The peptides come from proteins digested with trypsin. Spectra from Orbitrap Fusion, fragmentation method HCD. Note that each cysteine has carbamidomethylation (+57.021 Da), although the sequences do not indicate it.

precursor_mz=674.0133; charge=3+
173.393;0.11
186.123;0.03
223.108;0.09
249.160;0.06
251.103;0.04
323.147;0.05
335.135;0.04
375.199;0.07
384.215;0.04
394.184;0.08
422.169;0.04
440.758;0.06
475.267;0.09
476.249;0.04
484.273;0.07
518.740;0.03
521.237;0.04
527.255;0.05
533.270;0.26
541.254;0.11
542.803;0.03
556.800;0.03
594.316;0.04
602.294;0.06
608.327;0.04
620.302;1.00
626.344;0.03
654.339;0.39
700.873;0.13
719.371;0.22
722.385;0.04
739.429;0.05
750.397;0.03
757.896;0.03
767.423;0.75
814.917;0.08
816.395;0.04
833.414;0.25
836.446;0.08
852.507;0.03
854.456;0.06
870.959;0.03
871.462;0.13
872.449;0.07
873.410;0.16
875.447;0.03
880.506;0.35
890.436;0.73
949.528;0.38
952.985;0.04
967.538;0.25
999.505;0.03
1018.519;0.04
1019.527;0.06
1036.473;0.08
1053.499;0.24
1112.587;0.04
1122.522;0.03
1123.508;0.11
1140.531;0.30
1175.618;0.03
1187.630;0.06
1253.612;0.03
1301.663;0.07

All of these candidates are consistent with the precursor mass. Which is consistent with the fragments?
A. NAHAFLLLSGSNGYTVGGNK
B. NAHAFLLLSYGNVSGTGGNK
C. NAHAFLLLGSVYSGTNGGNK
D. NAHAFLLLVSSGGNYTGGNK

Answer: B, NAHAFLLLSYGNVSGTGGNK. Matched fragment ions of the b and y series: 15 for A, 25 for B, 11 for C and 13 for D.

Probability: 99%
Marked peaks: 223.108 [internal SY-CO]; 251.103 [internal SY]; 323.147 [b3]; 335.135 [internal YGN]; 375.199 [y4]; 384.215 [b7++]; 394.184 [b4]; 422.169 [internal SYGN]; 440.758 [b8++]; 475.267 [b9-H2O++]; 476.249 [y5]; 484.273 [b9++]; 518.740 [y11-NH3++]; 527.255 [y11++]; 533.270 [y6]; 541.254 [b5]; 556.800 [b10-H2O++]; 594.316 [b11++]; 602.294 [y7-H2O]; 620.302 [y7]; 626.344 [a6]; 654.339 [b6]; 700.873 [b13++]; 719.371 [y8]; 739.429 [a7]; 750.397 [b7-NH3]; 767.423 [b7]; 814.917 [b16-NH3++]; 816.395 [y9-NH3]; 833.414 [y9]; 852.507 [a8]; 873.410 [y10-NH3]; 880.506 [b8]; 890.436 [y10]; 949.528 [b9-H2O]; 967.538 [b9]; 1036.473 [y11-NH3]; 1053.499 [y11]; 1112.587 [b10-H2O]; 1122.522 [y12-H2O]; 1123.508 [y12-NH3]; 1140.531 [y12]; 1187.630 [b11]; 1253.612 [y13]; 1301.663 [b12]